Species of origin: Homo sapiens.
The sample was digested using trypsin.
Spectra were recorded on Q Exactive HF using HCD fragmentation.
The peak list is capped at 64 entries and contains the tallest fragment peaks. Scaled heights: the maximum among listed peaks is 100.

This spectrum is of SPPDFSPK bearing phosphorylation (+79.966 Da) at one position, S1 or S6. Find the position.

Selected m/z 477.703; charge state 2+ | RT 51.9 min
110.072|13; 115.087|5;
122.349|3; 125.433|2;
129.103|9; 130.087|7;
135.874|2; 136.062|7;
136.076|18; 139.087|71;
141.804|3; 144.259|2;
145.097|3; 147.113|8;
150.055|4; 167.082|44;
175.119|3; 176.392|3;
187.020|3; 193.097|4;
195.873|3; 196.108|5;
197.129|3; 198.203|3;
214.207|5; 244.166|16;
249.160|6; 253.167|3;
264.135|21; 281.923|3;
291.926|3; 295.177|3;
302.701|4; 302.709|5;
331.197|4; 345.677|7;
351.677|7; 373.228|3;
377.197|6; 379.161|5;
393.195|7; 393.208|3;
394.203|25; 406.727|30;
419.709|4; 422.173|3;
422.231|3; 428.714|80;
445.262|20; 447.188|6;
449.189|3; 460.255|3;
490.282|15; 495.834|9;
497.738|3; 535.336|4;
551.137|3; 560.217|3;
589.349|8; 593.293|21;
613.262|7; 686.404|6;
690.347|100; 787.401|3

What is seen for y7++ at 394.203, y5+ at 593.293 and y6+ at 690.347 fits S1 and does not fit S6. Site = S1; peptide = S(+79.97)PPDFSPK.

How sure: 0.99
Assigned peaks: {"y1-H2O+": 129.10, "y1-NH3+": 130.09, "y1+": 147.11, "b2-H3PO4+": 167.08, "y2+": 244.17, "b3-H3PO4+": 264.14, "y3+": 331.20, "y6++": 345.68, "b4-H3PO4+": 379.16, "y7++": 394.20, "prec-H3PO4++": 428.71, "internal-PDFS": 447.19, "y4-H2O+": 460.26, "y5+": 593.29, "b6-H3PO4+": 613.26, "y6+": 690.35, "y7+": 787.40}